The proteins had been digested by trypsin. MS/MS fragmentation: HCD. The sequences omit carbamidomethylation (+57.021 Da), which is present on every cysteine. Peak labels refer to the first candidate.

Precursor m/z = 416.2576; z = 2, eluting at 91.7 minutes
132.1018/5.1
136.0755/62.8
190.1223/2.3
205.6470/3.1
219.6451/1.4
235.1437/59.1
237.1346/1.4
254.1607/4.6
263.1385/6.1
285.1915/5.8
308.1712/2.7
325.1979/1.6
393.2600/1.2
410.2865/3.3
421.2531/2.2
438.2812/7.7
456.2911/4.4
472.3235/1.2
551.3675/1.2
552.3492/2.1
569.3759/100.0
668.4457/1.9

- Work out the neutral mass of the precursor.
  The value is 830.501 Da, the product of (m/z − 1.00728) and 2.

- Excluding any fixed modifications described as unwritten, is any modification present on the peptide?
  Modifications to report: none.

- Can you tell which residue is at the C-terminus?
  L/I = leucine or isoleucine.

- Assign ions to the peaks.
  {"132.1018": "y(1) +L", "472.3235": "y(4) +RAI", "569.3759": "y(5) +P", "285.1915": "y(5)(2+)", "668.4457": "y(6) +V", "263.1385": "b(2) +YV", "552.3492": "y(5)-17", "235.1437": "a(2)", "254.1607": "int(PR)", "325.1979": "int(PRA)", "438.2812": "int(PRAI)", "136.0755": "immonium Y"}

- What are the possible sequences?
  YVPRAIL (highly likely, 95%)

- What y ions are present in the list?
  y1, y4, y5 and y6.

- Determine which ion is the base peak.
  Assignment for m/z 569.3759: y(5), i.e. the last 5 residues (PRAIL), charge 1+.

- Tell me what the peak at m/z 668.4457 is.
  The peak at m/z 668.4457 is y(6): the last 6 residues (VPRAIL), charge 1+.

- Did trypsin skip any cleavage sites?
  Missed sites: 1, after R4.